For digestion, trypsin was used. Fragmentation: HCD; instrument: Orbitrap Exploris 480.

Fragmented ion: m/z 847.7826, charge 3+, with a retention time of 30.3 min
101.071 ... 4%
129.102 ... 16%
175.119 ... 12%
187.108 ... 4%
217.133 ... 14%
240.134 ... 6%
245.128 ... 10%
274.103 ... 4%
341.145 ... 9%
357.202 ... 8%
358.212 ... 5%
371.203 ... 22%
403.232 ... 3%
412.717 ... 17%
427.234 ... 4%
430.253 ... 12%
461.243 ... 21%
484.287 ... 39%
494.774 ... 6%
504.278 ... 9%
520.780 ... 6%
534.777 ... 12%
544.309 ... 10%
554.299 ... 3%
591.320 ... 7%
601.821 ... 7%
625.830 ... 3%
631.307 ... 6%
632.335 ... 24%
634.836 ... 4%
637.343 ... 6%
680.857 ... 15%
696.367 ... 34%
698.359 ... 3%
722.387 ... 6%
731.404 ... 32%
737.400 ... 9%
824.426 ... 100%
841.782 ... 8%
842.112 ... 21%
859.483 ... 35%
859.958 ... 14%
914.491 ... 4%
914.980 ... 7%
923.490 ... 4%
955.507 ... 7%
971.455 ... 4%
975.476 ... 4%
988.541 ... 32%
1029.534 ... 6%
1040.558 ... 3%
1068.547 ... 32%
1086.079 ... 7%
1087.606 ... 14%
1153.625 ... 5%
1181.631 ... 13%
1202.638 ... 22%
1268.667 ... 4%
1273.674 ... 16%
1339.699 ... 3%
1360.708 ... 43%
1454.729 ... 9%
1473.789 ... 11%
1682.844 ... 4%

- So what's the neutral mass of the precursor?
  M = (m/z − 1.00728) × 3 = 2540.326 Da.

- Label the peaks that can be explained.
  175.119: y1
403.232: y3
504.278: y4
632.335: y5
731.404: y6
430.253: y7++
988.541: y8
494.774: y8++
1087.606: y9
544.309: y9++
1202.638: y10
601.821: y10++
1273.674: y11
637.343: y11++
1360.708: y12
680.857: y12++
1473.789: y13
737.400: y13++
923.490: y16++
1029.534: y18++
1086.079: y19++
371.203: b3
484.287: b4
696.367: b6
824.426: b7
412.717: b7++
461.243: b8++
1068.547: b9
534.777: b9++
1181.631: b10
591.320: b10++
1268.667: b11
634.836: b11++
1339.699: b12
1454.729: b13
1682.844: b15
955.507: b17++
357.202: y6-H2O++
914.491: y16-H2O++
914.980: y16-NH3++
625.830: b11-H2O++
1040.558: a9
841.782: parent-H2O+++
842.112: parent-NH3+++
217.133: internal PF-CO
245.128: internal PF
274.103: internal SAD
341.145: internal PDQ
358.212: internal PFI
631.307: internal PFISAD
101.071: imm Q

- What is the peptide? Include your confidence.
  RVDIPDQPFISADVEKVQTVER [secure]

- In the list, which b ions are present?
  b3, b4, b6, b7, b8, b9, b10, b11, b12, b13, b15 and b17.

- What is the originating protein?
  Multifunctional fusion protein (lpxC, B2UNL5), residues 43 to 64.

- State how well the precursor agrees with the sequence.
  Theory gives m/z 847.7818; the error is then +1.0 ppm.

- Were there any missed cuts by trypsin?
  2 found, after R1 and K16.